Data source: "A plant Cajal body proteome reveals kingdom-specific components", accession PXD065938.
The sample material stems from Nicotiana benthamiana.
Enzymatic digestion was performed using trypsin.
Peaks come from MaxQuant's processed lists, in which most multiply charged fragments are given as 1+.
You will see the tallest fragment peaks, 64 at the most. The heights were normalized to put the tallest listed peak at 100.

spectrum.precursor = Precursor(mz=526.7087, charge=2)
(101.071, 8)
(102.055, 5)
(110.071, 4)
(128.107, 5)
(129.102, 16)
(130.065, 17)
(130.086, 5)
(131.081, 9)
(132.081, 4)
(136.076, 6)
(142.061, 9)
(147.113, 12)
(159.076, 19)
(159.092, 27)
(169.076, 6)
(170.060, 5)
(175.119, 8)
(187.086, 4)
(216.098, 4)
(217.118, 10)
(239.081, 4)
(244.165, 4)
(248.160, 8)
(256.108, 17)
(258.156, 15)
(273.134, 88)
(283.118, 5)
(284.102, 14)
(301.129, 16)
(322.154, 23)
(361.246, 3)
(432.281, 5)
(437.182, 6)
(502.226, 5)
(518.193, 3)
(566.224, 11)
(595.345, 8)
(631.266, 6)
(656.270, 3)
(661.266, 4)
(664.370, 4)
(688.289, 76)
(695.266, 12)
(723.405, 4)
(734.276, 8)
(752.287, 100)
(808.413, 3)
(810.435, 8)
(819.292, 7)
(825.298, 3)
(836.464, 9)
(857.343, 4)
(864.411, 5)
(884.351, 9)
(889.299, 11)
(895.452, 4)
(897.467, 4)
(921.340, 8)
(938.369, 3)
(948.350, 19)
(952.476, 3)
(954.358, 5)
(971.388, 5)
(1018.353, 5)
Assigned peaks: 102.06 = Imm-E, 159.09 = Imm-W, 175.12 = y1, 258.16 = y2-64, 273.13 = a2, 283.12 = b2-18, 284.10 = b2-17, 301.13 = b2, 322.15 = y2, 437.18 = y3, 502.23 = y4-64, 518.19 = prec-17^2, 566.22 = y4, 631.27 = y5-64, 688.29 = y6-64, 695.27 = y5, 734.28 = y6-18, 752.29 = y6, 921.34 = y7-17, 938.37 = y7
First choice: NWGEEDM[Oxidation]R [99%]
Modified residues: oxidation on M7; Matched intensity: 59%; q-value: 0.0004; Stretches of unproven order: none